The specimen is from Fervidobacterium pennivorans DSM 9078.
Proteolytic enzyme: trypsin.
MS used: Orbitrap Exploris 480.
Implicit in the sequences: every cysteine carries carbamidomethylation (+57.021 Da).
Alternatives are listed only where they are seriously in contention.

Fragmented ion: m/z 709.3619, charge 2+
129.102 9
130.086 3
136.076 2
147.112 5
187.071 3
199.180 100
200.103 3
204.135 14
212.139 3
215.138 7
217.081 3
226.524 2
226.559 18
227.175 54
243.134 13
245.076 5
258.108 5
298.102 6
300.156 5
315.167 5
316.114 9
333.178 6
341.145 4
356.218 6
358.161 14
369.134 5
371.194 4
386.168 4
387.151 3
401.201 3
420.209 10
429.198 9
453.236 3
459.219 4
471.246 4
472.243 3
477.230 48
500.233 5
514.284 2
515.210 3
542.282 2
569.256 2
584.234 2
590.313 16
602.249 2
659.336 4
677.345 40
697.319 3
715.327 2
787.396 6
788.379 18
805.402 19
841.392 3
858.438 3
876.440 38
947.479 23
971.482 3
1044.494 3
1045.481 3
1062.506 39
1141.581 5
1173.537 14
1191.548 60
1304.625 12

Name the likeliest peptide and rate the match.
* ILEDAAQSIGSEGK (very high)

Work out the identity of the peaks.
147.112 = y1, 204.135 = y2, 333.178 = y3, 420.209 = y4, 477.230 = y5, 590.313 = y6, 677.345 = y7, 805.402 = y8, 876.440 = y9, 947.479 = y10, 1062.506 = y11, 1191.548 = y12, 1304.625 = y13, 227.175 = b2, 356.218 = b3, 471.246 = b4, 542.282 = b5, 129.102 = y1-H2O, 130.086 = y1-NH3, 315.167 = y3-H2O, 459.219 = y5-H2O, 659.336 = y7-H2O, 787.396 = y8-H2O, 788.379 = y8-NH3, 858.438 = y9-H2O, 1044.494 = y11-H2O, 1045.481 = y11-NH3, 1173.537 = y12-H2O, 453.236 = b4-H2O, 199.180 = a2, 514.284 = a5, 187.071 = DA internal, 200.103 = AQ internal, 215.138 = LE-CO internal, 217.081 = SE internal, 243.134 = LE internal, 245.076 = ED internal, 258.108 = DAA internal, 298.102 = EDA-H2O internal, 316.114 = EDA internal, 358.161 = LED internal, 386.168 = DAAQ internal, 387.151 = EDAA internal, 429.198 = LEDA internal

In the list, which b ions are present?
b2, b3, b4 and b5.

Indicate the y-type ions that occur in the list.
y1, y2, y3, y4, y5, y6, y7, y8, y9, y10, y11, y12 and y13.

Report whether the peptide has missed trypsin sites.
None present.

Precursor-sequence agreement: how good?
With a calculated m/z of 709.3621, the error comes to -0.3 ppm.